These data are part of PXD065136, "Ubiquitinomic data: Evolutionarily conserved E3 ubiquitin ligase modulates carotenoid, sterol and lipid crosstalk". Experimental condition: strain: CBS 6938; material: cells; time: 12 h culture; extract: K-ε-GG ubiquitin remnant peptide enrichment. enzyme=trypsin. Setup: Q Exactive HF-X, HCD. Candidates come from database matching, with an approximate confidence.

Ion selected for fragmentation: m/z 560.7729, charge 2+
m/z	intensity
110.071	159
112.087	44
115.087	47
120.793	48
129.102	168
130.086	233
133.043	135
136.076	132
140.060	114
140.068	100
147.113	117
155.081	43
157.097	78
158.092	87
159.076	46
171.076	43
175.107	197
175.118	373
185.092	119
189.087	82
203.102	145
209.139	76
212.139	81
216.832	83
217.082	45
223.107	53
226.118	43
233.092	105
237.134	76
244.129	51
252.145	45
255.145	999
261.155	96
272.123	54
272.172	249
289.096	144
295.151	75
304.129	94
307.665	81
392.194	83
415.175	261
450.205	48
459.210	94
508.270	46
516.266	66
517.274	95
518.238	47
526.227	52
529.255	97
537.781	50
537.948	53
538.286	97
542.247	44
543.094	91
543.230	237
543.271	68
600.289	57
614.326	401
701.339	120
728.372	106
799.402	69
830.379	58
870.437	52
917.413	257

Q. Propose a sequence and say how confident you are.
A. YSAANPPTSGR
ID confidence: firm, 99%

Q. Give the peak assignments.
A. 112.087 -> R-NH3 immonium | 136.076 -> Y immonium | 158.092 -> y1-NH3 | 175.118 -> y1 | 223.107 -> a2 | 233.092 -> b2-H2O | 304.129 -> b3-H2O | 307.665 -> y6 2+ | 517.274 -> y5 | 614.326 -> y6 | 701.339 -> b7 | 728.372 -> y7 | 799.402 -> y8 | 870.437 -> y9

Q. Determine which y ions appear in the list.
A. y1, y5, y6, y7, y8 and y9.

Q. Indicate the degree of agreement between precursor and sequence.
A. Theory gives m/z 560.7727; the error is then +0.3 ppm.

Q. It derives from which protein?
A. Aldo-keto reductase family (A0A0F7SR71), residues 244 to 254.